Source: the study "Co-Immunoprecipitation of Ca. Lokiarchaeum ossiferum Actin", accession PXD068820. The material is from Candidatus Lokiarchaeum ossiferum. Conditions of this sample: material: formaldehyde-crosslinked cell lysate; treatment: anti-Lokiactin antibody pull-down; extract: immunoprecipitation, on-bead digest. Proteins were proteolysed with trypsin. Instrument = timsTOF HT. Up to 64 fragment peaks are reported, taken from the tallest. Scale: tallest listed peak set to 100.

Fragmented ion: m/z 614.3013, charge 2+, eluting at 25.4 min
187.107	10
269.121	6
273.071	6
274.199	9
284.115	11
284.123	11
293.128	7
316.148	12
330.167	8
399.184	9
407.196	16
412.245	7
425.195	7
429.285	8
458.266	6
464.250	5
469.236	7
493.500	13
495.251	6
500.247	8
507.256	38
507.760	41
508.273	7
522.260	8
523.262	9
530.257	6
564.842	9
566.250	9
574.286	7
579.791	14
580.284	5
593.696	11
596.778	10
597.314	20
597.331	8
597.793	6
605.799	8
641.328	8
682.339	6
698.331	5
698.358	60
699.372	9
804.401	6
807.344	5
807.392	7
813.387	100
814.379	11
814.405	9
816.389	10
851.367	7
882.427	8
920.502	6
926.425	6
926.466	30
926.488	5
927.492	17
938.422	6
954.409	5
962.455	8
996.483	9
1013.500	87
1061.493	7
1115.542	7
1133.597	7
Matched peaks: 813.387 is y7, 1013.500 is y9, 698.358 is y6, 507.760 is y9++ isotope, 507.256 is y9++, 926.466 is y8, 597.314 is y5, 407.196 is y7++, 316.148 is int(SLD), 284.123 is b3-H2O, 187.107 is a2, 996.483 is y9-NH3, 523.262 is y4-NH3, 605.799 is precursor-NH3++, 330.167 is int(LDT), 926.425 is a9, 954.409 is b9, 580.284 is y5-NH3
Peptide call: DVSLDTGEHVR
Match confidence: 99%
Molecular formula: C50H82N16O20 | Backbone bonds with an ion: 6 of 10 | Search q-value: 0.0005 | Protein match: GTP-binding protein (NEF87_002639, A0ABY6HUX2) | Species: Candidatus Lokiarchaeum